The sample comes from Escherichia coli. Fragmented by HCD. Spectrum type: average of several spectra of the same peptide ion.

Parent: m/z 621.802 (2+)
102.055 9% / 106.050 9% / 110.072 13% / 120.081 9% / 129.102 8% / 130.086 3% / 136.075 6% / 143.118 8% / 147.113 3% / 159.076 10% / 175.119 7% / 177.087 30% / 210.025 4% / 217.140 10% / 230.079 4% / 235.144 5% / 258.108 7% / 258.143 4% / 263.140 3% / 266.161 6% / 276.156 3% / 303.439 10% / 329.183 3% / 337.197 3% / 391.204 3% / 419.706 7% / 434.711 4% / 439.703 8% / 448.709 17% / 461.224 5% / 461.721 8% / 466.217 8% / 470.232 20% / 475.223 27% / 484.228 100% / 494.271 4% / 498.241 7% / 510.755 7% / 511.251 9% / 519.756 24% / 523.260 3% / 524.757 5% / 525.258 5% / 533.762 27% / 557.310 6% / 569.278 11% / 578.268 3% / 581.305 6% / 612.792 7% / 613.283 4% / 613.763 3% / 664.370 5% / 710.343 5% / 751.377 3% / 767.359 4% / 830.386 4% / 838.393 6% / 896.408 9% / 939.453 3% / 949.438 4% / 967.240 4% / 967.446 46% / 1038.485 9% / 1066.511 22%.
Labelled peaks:
ion	m/z
y1 +S	106.050
y2 +A	177.087
y3 +V	276.156
b2 +HK	266.161
b4 +DL	494.271
b5 +S	581.305
b6 +E	710.343
b7 +G	767.359
b8 +E	896.408
b8^2	448.709
b9 +A	967.446
b9^2	484.228
b10 +V	1066.511
b10^2	533.762
b11^2 +A	569.278
y2-H2O	159.076
y3-H2O	258.143
y4-H2O	329.183
b8-H2O^2	439.703
b9-H2O	949.438
b9-H2O^2	475.223
b10-H2O^2	524.757
a9	939.453
prec-H2O^2	612.792
prec-NH3^2	613.283
internal-GEA	258.108
Imm-E	102.055
Imm-H	110.072
b10-H2O^2 13C	525.258
Matches:
1. HKDLSEGEAVAS (99%)
Modifications: none; Molecular formula: C51H83N15O21; Calculated monoisotopic mass: 1241.5888 Da; Explained intensity: 64%; Backbone bonds with an ion: 9 of 11; Order taken from the database: H1-K2, D3-L4